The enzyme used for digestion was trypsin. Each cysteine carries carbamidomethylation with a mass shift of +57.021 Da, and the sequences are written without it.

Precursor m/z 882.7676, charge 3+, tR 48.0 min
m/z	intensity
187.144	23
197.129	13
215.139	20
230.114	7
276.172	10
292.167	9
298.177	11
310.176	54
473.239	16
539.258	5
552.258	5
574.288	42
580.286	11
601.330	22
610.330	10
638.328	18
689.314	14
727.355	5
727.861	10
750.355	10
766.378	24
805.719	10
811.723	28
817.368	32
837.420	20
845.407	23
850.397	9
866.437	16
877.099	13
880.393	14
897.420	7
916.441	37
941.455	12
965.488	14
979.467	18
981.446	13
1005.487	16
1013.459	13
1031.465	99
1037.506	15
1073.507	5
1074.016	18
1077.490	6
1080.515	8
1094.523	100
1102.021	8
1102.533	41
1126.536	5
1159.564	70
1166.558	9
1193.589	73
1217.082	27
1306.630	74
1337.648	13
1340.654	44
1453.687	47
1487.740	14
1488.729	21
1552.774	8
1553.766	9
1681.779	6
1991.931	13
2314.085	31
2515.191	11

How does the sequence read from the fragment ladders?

For the precursor at m/z 882.7676 in charge state 3+, the neutral mass is 2645.281 Da.

y series read C-terminus first; origin at water plus a proton (19.018):
y2 310.176: +291.158 = a gap that fits K + Y (order open)
y3 473.239: +163.063 = Y
y4 574.288: +101.049 = T
y5 689.314: +115.026 = D
y6 817.368: +128.054 = Q
y7 916.441: +99.073 = V
y8 1031.465: +115.024 = D
y9 1159.564: +128.099 = K
y10 1306.630: +147.066 = F
y11 1453.687: +147.057 = F
y12 1552.774: +99.087 = V
From the last y ion up to MH+: 1093.51 = residues not identified by this step

Reading from the N-terminal end, the b series starts at a proton (1.007):
b2 215.139: +214.132 = a gap that fits L/I + T (order open)
b 638.328: +423.189 = residues not identified by this step
b 766.378: +128.050 = Q
b 837.420: +71.042 = A
b 965.488: +128.068 = Q
b 1094.523: +129.035 = E
b 1193.589: +99.066 = V
b 1340.654: +147.065 = F
b 1487.740: +147.086 = F

Putting the steps together: (214.132 Da)(423.189 Da)QAQEVFFKDVQDTY(291.158 Da). This is not a full sequence.

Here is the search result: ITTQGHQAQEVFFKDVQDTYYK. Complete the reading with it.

214.132 = IT (calculated 214.132)
423.189 = TQGH (calculated 423.187)
291.158 = YK (calculated 291.158)
Whole peptide: calculated 2645.276 Da, measured 2645.281.

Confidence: confident, 99%
Peak labels:
a2 187.144
b2-H2O 197.129
b2 215.139
int TQ 230.114
int FK 276.172
y2-H2O 292.167
b3-H2O 298.177
y2 310.176
y3 473.239
b10-NH3^2 539.258
y4 574.288
y9^2 580.286
a6 610.330
b6 638.328
y5 689.314
y11^2 727.355
b7 766.378
y6 817.368
b8 837.420
p-NH3^3 877.099
y7 916.441
b9 965.488
y8-H2O 1013.459
y8 1031.465
y17^2 1073.507
b10-NH3 1077.490
b10 1094.523
y18^2 1102.021
y9 1159.564
b11 1193.589
y10 1306.630
b12 1340.654
y11 1453.687
b13 1487.740
y12 1552.774
y12 iso1 1553.766
y16-NH3 1991.931
y19-NH3 2314.085
y21-H2O 2515.191